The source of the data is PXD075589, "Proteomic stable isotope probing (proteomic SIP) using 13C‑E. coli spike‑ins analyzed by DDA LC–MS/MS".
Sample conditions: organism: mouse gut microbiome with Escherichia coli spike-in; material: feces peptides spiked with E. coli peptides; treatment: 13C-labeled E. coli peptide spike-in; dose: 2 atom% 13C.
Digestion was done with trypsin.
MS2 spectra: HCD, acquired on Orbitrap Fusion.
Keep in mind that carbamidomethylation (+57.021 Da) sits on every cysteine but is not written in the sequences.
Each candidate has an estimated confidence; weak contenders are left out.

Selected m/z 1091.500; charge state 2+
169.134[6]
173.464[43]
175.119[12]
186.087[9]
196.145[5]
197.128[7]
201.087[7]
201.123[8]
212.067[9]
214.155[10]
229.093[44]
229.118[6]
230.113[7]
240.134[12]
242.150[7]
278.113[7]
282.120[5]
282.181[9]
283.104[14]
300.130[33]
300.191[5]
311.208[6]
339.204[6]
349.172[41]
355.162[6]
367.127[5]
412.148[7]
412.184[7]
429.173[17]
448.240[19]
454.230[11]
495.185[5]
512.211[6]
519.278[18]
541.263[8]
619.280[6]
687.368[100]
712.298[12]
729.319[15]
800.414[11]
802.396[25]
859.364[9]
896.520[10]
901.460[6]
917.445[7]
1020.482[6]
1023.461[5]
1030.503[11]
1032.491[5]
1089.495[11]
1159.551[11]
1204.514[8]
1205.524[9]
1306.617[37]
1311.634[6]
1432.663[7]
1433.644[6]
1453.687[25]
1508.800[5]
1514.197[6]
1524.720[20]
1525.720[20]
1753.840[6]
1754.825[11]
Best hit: NNAETQAFFEEVDPAAVSDK
Chance of being right: 99%
Other candidates: none in contention
Intensity explained: 69%
Cleavages seen: 14 of 19
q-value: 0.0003
Measured neutral mass: 2180.985 Da
Ion assignments: internal-NA at 186.087, internal-AE at 201.087, internal-EV-CO at 201.123, b2-NH3 at 212.067, b2 at 229.093, internal-EV at 229.118, internal-TQ at 230.113, internal-PAA at 240.134, internal-AAV at 242.150, b3-H2O at 282.120, b3-NH3 at 283.104, b3 at 300.130, internal-PAAV at 339.204, y3 at 349.172, internal-DPAA at 355.162, b4-NH3 at 412.148, b4 at 429.173, y4 at 448.240, b5-H2O at 512.211, y5 at 519.278, internal-PAAVSD at 541.263, y7 at 687.368, b7 at 729.319, y8 at 802.396, b8-NH3 at 859.364, y9 at 901.460, b9 at 1023.461, y10 at 1030.503, y11 at 1159.551, y12 at 1306.617, y13 at 1453.687, y14 at 1524.720, y14 M+1 at 1525.720, y16 at 1753.840